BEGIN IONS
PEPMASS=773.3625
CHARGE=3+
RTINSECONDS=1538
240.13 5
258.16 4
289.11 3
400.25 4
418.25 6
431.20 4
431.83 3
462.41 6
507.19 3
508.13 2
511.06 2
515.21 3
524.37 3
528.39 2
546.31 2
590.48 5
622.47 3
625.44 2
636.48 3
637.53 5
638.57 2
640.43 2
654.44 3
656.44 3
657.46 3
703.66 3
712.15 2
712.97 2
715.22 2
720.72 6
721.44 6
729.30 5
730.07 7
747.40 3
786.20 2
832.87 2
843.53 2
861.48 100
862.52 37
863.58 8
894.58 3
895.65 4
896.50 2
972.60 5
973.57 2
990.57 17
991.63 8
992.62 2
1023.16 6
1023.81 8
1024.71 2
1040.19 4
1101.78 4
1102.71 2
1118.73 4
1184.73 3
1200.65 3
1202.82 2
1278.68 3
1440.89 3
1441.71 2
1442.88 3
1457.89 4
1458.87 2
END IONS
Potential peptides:
1. QKVGQLEEQC(+57.02)QEPC(+71.04)QDTVK, 35%
2. other, 65%
Interpreted peaks: 462.41 -> y4, 524.37 -> b5-NH3, 590.48 -> y5, 636.48 -> b6-H2O, 637.53 -> b6-NH3, 638.57 -> b6-NH3 M+1, 654.44 -> b6, 843.53 -> y7-H2O, 861.48 -> y7, 862.52 -> y7 M+1, 894.58 -> b8-H2O, 895.65 -> b8-NH3, 896.50 -> b8-NH3 M+1, 972.60 -> y8-H2O, 990.57 -> y8, 991.63 -> y8 M+1, 1118.73 -> y9, 1200.65 -> b10, 1278.68 -> y10, 1457.89 -> b12, 1458.87 -> b12 M+1

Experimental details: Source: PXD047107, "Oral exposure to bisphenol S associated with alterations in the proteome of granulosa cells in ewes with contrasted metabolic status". Taxon: Ovis aries. The sample: strain: Ile-de-France; material: granulosa cells from preovulatory follicles; fraction: gel band 2. Protein cleavage by trypsin. Measurements were performed with LTQ Orbitrap Velos as the instrument. Low-resolution MS/MS; allow 0.5 m/z on fragment masses.